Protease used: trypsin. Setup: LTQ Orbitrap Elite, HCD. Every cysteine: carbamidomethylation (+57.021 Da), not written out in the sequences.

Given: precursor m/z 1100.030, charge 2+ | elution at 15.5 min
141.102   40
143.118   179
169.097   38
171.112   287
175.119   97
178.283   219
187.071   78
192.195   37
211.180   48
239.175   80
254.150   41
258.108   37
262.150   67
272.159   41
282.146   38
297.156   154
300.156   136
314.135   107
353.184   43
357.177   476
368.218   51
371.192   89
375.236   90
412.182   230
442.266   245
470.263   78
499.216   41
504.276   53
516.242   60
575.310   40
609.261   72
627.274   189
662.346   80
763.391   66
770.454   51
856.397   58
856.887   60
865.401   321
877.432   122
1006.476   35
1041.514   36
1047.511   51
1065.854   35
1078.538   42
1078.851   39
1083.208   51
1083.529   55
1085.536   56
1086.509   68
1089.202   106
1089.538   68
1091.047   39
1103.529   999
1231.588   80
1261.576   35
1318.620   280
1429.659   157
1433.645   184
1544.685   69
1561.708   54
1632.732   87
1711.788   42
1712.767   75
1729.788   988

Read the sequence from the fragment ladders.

Neutral mass 2198.045 Da (precursor m/z 1100.030, 2+).

From the C-terminus, the y series, with water plus one proton (19.018) as its origin:
y1 175.119: +156.101 = R
y2 262.150: +87.031 = S
y3 375.236: +113.086 = L/I
y4 504.276: +129.040 = E
y5 575.310: +71.034 = A
y6 662.346: +87.036 = S
y7 763.391: +101.045 = T
y8 877.432: +114.041 = N
y9 1006.476: +129.044 = E
y10 1103.529: +97.053 = P
y11 1231.588: +128.059 = Q
y12 1318.620: +87.032 = S
y13 1433.645: +115.025 = D
y14 1561.708: +128.063 = Q
y15 1632.732: +71.024 = A
y16 1729.788: +97.056 = P
Remainder from the last y ion to MH+: 469.26 = an open gap

Stepping through the b ions from the N-terminus, beginning from a proton (1.007):
b2 171.112: +170.105 = a mass that would fit A + V, or G + L/I
b3 300.156: +129.044 = E
b4 357.177: +57.021 = G
b5 470.263: +113.086 = L/I

These steps get as far as <170.105>EGLPAQDSQPENTSAELSR, leaving the gaps open. L stands for leucine or isoleucine, which have the same mass.

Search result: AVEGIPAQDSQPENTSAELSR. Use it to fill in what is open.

AV accounts for the 170.105 gap (calc. 170.106).
Total: 2198.045 Da calculated, 2198.045 Da from the precursor.

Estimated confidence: 0.99
Annotated peaks: y1 (175.119); y2 (262.150); y3 (375.236); y4 (504.276); y5 (575.310); y6 (662.346); y7 (763.391); y8 (877.432); y9 (1006.476); y10 (1103.529); y11 (1231.588); y12 (1318.620); y13 (1433.645); y14 (1561.708); y15 (1632.732); y16 (1729.788); y16 2+ (865.401); b2 (171.112); b3 (300.156); b4 (357.177); b5 (470.263); y10-NH3 (1086.509); y14-NH3 (1544.685); y16-H2O (1711.788); y16-NH3 (1712.767); y16-H2O 2+ (856.397); y16-NH3 2+ (856.887); b3-H2O (282.146); a2 (143.118); a3 (272.159); a5 (442.266); int. PA-CO (141.102); int. PA (169.097); int. EG (187.071); int. PAQ (297.156); int. PAQD (412.182); int. PAQDS (499.216); int. PAQDSQ (627.274)